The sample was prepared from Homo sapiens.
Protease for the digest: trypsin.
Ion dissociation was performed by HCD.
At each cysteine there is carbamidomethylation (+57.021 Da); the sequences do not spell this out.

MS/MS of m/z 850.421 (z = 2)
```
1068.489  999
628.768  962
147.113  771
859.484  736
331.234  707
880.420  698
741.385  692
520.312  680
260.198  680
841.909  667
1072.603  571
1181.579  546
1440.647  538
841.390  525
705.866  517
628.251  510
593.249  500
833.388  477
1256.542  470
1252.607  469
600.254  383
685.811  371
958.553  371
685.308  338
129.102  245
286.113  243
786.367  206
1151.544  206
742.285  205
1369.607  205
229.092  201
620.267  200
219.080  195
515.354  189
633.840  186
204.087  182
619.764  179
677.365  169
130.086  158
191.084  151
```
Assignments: {"628.768": "b13 2+", "147.113": "y1", "859.484": "y8", "331.234": "y3", "741.385": "y15 2+", "260.198": "y2", "841.909": "p-NH3 2+", "1072.603": "y10", "1440.647": "b15", "705.866": "y14 2+", "628.251": "b7", "593.249": "b12 2+", "1256.542": "b13", "600.254": "a7", "685.811": "b14 2+ 13C", "958.553": "y9", "685.308": "b14 2+", "129.102": "y1-H2O", "742.285": "b8", "1369.607": "b14", "620.267": "b13-H2O 2+ 13C", "219.080": "b2", "515.354": "y5", "633.840": "y12 2+", "619.764": "b13-H2O 2+", "677.365": "y13 2+", "130.086": "y1-NH3", "191.084": "a2"}
Ranking: {"SMAGSGHNVSQEALAIK": "almost certain"}
Calculated mass: 1698.8359 Da; Taxon: Homo sapiens; Residues whose order the peaks leave open: S1-M2, G6-H7, S10-E12